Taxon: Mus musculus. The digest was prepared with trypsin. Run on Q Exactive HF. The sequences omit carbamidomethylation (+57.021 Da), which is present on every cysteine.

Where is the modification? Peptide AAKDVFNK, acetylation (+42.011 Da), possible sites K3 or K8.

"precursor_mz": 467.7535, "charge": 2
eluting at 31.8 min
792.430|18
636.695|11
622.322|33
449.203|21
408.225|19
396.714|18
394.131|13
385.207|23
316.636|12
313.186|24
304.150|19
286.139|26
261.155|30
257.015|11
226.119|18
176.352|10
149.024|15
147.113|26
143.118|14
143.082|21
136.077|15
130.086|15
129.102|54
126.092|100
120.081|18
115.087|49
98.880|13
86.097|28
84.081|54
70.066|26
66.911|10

y1 at 147.113, y2 at 261.155 and y5 at 622.322 can be explained by K3 but not by K8. Site: K3. Peptide: AAK(+42.01)DVFNK.

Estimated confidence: very strong
Assignments: 84.081 [imm. K-17], 115.087 [a2], 120.081 [imm. F], 126.092 [imm. K(ac)-17], 129.102 [y1-18], 130.086 [y1-17], 143.082 [b2], 143.118 [imm. K(ac)], 147.113 [y1], 261.155 [y2], 313.186 [b3], 385.207 [internal K(+42.01)DV], 396.714 [y6^2+], 408.225 [y3], 622.322 [y5], 792.430 [y6]